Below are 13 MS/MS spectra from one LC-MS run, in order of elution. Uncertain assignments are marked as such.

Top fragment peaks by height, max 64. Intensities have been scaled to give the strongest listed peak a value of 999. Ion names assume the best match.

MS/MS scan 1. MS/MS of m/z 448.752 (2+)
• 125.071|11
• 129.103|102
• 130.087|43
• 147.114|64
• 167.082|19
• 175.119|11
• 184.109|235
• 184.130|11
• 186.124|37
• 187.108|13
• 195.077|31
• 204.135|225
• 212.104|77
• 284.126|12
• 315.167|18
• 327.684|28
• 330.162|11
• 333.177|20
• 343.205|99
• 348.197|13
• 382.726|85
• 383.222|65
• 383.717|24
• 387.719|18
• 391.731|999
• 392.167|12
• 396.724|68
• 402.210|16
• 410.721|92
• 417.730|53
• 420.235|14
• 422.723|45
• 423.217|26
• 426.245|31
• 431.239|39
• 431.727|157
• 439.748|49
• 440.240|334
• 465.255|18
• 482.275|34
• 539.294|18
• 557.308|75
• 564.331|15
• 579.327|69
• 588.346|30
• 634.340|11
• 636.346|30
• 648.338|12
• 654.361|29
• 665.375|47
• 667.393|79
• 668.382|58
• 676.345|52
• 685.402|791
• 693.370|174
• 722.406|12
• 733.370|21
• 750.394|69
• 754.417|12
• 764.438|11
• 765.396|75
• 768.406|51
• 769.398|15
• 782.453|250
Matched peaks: 147.114: y1+ | 204.135: y2+ | 333.177: y3+ | 588.346: y5+ | 685.402: y6+ | 343.205: y6++ | 782.453: y7+ | 391.731: y7++ | 212.104: b2+ | 465.255: b4+ | 564.331: b5+ | 693.370: b6+ | 750.394: b7+ | 129.103: y1-H2O+ | 130.087: y1-NH3+ | 186.124: y2-H2O+ | 187.108: y2-NH3+ | 315.167: y3-H2O+ | 667.393: y6-H2O+ | 668.382: y6-NH3+ | 764.438: y7-H2O+ | 382.726: y7-H2O++ | 383.222: y7-NH3++ | 195.077: b2-NH3+ | 676.345: b6-NH3+ | 733.370: b7-NH3+ | 184.109: a2+ | 665.375: a6+ | 439.748: prec-H2O++ | 440.240: prec-NH3++ | 482.275: int PRVE | 539.294: int PRVEG | 579.327: int PPRVE | 636.346: int PPRVEG
Proposed peptide: NPPRVEGK
Certainty: confident, 99%
Share of listed intensity explained: 81%
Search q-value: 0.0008
Measured neutral mass: 895.489 Da
Peptide ends: one end was not made by the enzyme

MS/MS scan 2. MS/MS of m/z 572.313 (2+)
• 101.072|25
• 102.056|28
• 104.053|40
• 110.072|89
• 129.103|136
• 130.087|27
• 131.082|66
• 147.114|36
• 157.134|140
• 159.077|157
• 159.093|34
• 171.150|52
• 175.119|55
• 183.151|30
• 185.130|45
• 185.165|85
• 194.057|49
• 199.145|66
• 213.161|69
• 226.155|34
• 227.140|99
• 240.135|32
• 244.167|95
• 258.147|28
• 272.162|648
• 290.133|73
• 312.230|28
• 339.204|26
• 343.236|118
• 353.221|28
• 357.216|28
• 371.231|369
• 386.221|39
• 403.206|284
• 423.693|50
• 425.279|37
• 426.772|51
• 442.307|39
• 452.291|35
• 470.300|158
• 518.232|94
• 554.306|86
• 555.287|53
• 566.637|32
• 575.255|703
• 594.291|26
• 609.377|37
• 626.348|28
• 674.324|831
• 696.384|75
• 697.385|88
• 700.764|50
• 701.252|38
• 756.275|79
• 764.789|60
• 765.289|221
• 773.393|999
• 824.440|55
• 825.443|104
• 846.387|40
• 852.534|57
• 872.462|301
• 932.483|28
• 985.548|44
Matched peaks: 175.119: y1+ | 403.206: y4+ | 518.232: y5+ | 575.255: y6+ | 674.324: y7+ | 773.393: y8+ | 872.462: y9+ | 985.548: y10+ | 159.077: b2+ | 272.162: b3+ | 371.231: b4+ | 470.300: b5+ | 353.221: b4-H2O+ | 452.291: b5-H2O+ | 131.082: a2+ | 244.167: a3+ | 343.236: a4+ | 442.307: a5+ | 157.134: int AL-CO | 171.150: int VV-CO | 185.130: int AL | 185.165: int LV-CO | 199.145: int VV | 213.161: int LV | 312.230: int LVV
Proposed peptide: SALVVVGDGNGR
Certainty: confident, 99%
Share of listed intensity explained: 72%
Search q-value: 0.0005
Measured neutral mass: 1142.611 Da
Peptide ends: one end was not made by the enzyme

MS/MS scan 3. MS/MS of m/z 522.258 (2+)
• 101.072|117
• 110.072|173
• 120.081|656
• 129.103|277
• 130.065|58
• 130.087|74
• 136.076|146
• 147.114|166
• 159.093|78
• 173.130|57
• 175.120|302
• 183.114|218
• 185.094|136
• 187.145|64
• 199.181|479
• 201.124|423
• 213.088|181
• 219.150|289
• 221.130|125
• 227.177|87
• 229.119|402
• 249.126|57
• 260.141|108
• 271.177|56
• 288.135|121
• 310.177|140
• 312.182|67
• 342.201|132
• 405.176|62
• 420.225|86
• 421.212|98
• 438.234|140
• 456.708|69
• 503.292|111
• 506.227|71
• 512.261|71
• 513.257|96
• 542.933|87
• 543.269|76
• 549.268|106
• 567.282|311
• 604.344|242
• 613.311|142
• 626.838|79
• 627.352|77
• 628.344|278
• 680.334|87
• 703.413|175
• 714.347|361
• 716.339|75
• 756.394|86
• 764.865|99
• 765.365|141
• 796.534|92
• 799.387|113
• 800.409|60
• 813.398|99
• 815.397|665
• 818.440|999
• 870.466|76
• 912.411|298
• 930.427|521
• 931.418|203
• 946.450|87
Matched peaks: 147.114: y1+ | 310.177: y2+ | 438.234: y3+ | 567.282: y4+ | 714.347: y5+ | 815.397: y6+ | 930.427: y7+ | 229.119: b2+ | 129.103: y1-H2O+ | 130.087: y1-NH3+ | 420.225: y3-H2O+ | 421.212: y3-NH3+ | 549.268: y4-H2O+ | 912.411: y7-H2O+ | 456.708: y7-H2O++ | 201.124: a2+ | 513.257: prec-H2O++ | 221.130: int TF-CO | 249.126: int TF | 405.176: int FEQ | 506.227: int TFEQ | 101.072: Imm-Q | 120.081: Imm-F | 136.076: Imm-Y
Proposed peptide: LDTFEQYK
Certainty: confident, 99%
Share of listed intensity explained: 47%
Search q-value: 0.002
Measured neutral mass: 1042.501 Da
Peptide ends: one end was not made by the enzyme

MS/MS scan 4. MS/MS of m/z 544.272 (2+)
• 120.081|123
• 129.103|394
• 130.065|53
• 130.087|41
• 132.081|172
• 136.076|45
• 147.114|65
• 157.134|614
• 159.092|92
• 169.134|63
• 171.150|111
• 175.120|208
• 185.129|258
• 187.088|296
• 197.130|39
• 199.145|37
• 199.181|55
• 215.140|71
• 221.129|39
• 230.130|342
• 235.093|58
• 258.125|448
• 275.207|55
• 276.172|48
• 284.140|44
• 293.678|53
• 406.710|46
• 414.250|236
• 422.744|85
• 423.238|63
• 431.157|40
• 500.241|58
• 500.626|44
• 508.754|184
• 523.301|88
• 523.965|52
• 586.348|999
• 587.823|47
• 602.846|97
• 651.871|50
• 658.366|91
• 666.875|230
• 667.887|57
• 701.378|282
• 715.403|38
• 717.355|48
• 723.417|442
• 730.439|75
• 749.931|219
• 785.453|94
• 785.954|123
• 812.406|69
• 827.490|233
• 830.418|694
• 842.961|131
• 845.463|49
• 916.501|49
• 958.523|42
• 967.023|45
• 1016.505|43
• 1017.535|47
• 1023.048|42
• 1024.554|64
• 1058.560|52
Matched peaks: no assignments
Proposed peptide: no reliable match
Measured neutral mass: 1086.529 Da

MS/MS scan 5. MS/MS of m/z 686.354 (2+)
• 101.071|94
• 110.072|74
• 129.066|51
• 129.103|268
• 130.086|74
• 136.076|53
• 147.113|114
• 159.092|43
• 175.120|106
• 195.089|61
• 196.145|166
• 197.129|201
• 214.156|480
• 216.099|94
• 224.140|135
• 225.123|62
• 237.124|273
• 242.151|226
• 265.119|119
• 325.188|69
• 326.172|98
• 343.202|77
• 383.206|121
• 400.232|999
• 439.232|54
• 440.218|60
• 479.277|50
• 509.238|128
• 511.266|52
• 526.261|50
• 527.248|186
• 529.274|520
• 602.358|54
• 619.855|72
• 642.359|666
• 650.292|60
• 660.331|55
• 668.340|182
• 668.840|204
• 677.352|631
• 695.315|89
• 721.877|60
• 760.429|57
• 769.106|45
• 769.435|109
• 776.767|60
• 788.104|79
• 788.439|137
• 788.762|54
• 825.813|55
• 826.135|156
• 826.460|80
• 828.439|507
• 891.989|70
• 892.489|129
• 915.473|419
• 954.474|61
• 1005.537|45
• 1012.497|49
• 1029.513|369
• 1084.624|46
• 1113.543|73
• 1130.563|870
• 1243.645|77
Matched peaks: 175.120: y1+ | 400.232: y4+ | 529.274: y5+ | 642.359: y6+ | 828.439: y7+ | 915.473: y8+ | 1029.513: y9+ | 1130.563: y10+ | 1243.645: y11+ | 242.151: b2+ | 343.202: b3+ | 383.206: y4-NH3+ | 511.266: y5-H2O+ | 1012.497: y9-NH3+ | 1113.543: y10-NH3+ | 224.140: b2-H2O+ | 225.123: b2-NH3+ | 325.188: b3-H2O+ | 326.172: b3-NH3+ | 439.232: b4-H2O+ | 440.218: b4-NH3+ | 526.261: b5-H2O+ | 527.248: b5-NH3+ | 954.474: b8-H2O+ | 101.071: a1+ | 214.156: a2+ | 677.352: prec-H2O++ | 129.066: int GA | 216.099: int TN | 159.092: Imm-W
Proposed peptide: QLTNSWIEPGAR
Certainty: confident, 99%
Share of listed intensity explained: 68%
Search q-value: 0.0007
Measured neutral mass: 1370.693 Da
Peptide ends: one end was not made by the enzyme

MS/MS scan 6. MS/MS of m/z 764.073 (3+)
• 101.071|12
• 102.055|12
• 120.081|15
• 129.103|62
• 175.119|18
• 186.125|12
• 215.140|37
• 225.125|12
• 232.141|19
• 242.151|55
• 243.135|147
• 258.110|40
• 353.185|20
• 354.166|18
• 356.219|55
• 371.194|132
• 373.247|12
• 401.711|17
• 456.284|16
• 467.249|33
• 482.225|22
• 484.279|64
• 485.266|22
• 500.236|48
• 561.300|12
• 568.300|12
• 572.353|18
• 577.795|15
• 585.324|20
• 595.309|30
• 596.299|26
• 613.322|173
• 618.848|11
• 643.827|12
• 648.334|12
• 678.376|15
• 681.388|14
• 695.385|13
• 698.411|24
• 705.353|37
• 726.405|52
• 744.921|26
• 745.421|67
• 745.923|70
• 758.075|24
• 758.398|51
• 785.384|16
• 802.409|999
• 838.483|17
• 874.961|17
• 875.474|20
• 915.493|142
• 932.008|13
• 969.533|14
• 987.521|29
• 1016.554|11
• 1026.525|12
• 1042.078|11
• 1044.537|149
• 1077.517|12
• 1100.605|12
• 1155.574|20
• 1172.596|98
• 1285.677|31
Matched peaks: 175.119: y1+ | 572.353: y5+ | 1100.605: y10+ | 874.961: y15++ | 1016.554: y18++ | 802.409: y14-NH3++ | 1172.596: b10-H2O+ | 102.055: a1+ | 758.075: prec-H2O+++ | 758.398: prec-NH3+++ | 101.071: Imm-Q
Proposed peptide: EEGLIKD(+14.02)YEVVEDGKQGVIR
Certainty: doubtful, 20%
Alternative assignments: EEGLIKDYE(+14.02)VVEDGKQGVIR, doubtful, 10%; EEGLIK(+14.02)DYEVVEDGKQGVIR, doubtful, 5%; other, leaning, 65%
Measured neutral mass: 2289.197 Da

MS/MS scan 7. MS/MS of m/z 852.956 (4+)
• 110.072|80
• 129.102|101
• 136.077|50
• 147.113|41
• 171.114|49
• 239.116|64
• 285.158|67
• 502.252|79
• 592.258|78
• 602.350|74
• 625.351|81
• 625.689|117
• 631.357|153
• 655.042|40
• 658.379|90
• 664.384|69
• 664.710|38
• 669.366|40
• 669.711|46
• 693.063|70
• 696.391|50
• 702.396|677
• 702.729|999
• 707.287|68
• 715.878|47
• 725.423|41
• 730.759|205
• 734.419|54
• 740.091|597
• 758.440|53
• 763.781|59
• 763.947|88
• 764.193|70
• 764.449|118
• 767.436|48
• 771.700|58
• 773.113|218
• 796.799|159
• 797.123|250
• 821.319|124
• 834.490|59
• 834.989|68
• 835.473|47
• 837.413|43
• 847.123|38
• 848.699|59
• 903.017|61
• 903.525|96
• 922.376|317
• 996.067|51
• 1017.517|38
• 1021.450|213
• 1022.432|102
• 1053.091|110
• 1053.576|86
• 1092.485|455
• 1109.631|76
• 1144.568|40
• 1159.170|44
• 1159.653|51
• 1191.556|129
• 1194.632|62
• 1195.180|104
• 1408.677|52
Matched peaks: no assignments
Proposed peptide: no confident match
Measured neutral mass: 3407.795 Da

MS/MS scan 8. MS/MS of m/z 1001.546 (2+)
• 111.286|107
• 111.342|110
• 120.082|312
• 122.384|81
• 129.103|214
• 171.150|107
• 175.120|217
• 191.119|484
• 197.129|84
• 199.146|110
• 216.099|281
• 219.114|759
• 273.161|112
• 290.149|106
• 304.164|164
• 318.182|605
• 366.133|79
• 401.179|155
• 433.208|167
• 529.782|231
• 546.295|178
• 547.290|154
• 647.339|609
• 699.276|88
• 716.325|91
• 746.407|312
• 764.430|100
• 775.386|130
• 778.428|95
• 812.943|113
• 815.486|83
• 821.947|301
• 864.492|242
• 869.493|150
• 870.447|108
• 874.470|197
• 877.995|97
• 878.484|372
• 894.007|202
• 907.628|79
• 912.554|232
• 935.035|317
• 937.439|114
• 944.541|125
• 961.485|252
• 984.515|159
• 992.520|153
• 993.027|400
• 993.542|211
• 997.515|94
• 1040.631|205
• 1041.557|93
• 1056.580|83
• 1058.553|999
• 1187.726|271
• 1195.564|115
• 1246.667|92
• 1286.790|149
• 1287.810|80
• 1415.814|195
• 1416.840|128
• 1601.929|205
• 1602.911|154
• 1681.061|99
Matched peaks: no assignments
Proposed peptide: not identified
Measured neutral mass: 2001.077 Da

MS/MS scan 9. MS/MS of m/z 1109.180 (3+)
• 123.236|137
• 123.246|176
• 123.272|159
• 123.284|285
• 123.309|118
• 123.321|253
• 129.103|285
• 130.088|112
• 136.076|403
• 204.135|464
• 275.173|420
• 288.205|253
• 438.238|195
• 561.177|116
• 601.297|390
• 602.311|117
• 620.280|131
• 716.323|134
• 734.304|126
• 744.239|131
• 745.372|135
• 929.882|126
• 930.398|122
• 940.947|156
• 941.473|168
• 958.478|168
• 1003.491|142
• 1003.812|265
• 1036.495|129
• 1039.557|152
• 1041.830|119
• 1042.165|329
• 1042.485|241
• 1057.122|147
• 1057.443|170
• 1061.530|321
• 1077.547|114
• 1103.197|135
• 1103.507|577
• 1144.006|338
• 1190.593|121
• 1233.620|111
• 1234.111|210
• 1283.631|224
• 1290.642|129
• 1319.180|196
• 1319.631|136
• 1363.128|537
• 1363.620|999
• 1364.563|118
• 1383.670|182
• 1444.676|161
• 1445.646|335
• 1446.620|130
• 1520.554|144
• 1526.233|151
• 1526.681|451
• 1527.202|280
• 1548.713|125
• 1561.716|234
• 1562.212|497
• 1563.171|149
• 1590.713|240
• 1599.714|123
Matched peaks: 204.135: y2+ | 275.173: y3+ | 438.238: y4+ | 601.297: y5+ | 716.323: y6+ | 1039.557: y9+ | 1562.212: y27++ | 561.177: b5+ | 734.304: b13++ | 929.882: b16++ | 1144.006: b20++ | 1363.128: b24++ | 1561.716: b27++ | 129.103: y1-H2O+ | 130.088: y1-NH3+ | 1290.642: y23-H2O++ | 1103.507: prec-NH3+++ | 136.076: Imm-Y | 1363.620: b24++ isotope
Proposed peptide: SDDNEEAVANRLDVYEAQTQPLIDYYAGK with a potassium ion in place of a proton (+37.956 Da) (unlocalised)
Certainty: tentative, 40%
Alternative assignments: other, tentative, 60%
Measured neutral mass: 3324.518 Da

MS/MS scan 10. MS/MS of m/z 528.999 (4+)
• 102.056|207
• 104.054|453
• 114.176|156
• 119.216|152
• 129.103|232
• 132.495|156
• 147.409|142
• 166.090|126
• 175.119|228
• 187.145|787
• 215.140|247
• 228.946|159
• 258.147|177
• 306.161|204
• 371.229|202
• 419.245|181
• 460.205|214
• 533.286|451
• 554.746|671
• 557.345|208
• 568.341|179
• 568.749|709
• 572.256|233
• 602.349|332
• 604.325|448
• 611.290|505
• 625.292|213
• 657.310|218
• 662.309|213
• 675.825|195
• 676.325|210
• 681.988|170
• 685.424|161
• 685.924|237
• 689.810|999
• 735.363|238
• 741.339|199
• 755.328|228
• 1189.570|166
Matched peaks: no assignments
Proposed peptide: no reliable match
Measured neutral mass: 2111.967 Da

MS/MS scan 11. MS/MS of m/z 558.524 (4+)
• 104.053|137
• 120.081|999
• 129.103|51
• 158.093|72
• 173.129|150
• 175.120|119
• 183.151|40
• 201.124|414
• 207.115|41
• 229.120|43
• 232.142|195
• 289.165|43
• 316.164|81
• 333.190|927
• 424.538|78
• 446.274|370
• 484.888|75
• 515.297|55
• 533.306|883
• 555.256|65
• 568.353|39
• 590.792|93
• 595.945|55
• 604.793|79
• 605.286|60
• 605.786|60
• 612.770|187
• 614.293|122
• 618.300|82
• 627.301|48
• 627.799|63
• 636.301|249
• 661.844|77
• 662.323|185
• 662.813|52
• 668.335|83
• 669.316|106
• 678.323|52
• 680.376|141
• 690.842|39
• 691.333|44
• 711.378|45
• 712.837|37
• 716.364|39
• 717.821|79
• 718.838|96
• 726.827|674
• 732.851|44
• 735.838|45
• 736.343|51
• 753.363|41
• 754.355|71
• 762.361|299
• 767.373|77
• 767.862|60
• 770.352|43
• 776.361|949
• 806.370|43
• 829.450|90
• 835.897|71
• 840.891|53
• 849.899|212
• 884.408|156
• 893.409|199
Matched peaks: 175.120: y1+ | 232.142: y2+ | 333.190: y3+ | 446.274: y4+ | 533.306: y5+ | 680.376: y6+ | 636.301: y11++ | 668.335: y17+++ | 229.120: b2+ | 716.364: b6+ | 829.450: b7+ | 669.316: b11++ | 726.827: b12++ | 776.361: b13++ | 849.899: b14++ | 893.409: b15++ | 158.093: y1-NH3+ | 316.164: y3-NH3+ | 515.297: y5-H2O+ | 627.301: y11-H2O++ | 717.821: b12-H2O++ | 840.891: b14-H2O++ | 884.408: b15-H2O++ | 201.124: a2+ | 104.053: Imm-M | 120.081: Imm-F | 627.799: y11-H2O++ isotope
Proposed peptide: DIDKPFLMPIEDVFSITGR with a calcium ion in place of two protons (+37.947 Da) (unlocalised)
Certainty: fairly confident, 90%
Measured neutral mass: 2230.067 Da

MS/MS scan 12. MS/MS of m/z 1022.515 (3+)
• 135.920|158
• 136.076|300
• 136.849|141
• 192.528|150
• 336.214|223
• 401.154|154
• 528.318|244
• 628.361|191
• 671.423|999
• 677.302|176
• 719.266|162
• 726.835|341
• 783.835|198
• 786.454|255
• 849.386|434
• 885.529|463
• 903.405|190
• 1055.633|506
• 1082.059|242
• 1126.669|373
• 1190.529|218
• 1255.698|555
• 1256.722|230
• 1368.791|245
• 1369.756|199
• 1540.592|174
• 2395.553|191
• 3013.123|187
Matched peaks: 671.423: y6+ | 336.214: y6++ | 786.454: y7+ | 885.529: y8+ | 1055.633: y10+ | 528.318: y10++ | 1126.669: y11+ | 1255.698: y12+ | 628.361: y12++ | 1368.791: y13+ | 1082.059: y20++ | 401.154: b4+ | 903.405: b9+ | 1190.529: b12+ | 136.076: Imm-Y
Proposed peptide: PDGMGFNALTGEYVNMIEAGIVDPAKVTR
Certainty: fairly confident, 90%
Share of listed intensity explained: 65%
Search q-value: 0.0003
Measured neutral mass: 3064.523 Da
Peptide ends: one end was not made by the enzyme

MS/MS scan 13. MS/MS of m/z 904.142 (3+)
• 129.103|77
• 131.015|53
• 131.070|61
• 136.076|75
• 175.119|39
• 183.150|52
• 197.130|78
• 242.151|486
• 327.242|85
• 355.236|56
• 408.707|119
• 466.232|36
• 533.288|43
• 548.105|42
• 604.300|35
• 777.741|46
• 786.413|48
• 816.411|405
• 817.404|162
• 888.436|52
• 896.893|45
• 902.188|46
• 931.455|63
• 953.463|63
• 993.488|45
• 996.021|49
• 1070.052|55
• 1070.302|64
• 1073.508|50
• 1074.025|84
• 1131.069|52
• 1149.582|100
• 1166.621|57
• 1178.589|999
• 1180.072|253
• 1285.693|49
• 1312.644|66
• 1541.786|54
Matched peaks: 175.119: y1+ | 533.288: y4+ | 816.411: y7+ | 408.707: y7++ | 1149.582: y10+ | 1312.644: y11+ | 888.436: y15++ | 1073.508: y18++ | 1178.589: y20++ | 242.151: b3+ | 355.236: b4+ | 1285.693: b12+ | 327.242: a4+ | 136.076: Imm-Y
Proposed peptide: GALIPLLQEAQEIYGYLPGEVMQR with a sodium ion in place of a proton (+21.982 Da) (unlocalised)
Certainty: tentative, 40%
Alternative assignments: other, tentative, 60%
Measured neutral mass: 2709.404 Da

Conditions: Biological source: Desulfofundulus sp. TPOSR. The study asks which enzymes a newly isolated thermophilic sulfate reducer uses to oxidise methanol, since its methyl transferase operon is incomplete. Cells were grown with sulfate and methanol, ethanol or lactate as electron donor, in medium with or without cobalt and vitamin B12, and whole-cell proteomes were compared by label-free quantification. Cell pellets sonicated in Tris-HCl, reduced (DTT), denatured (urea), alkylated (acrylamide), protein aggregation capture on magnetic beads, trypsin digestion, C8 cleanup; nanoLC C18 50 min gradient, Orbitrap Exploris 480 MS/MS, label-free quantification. Recorded for this sample: strain: TPOSR (DSM 110707); genome: GCF_011393055.1; material: cells; treatment: lactate (20 mM) as electron donor; time: mid-exponential phase. The protease used was trypsin. Acquisition details: instrument Orbitrap Exploris 480, fragmentation HCD.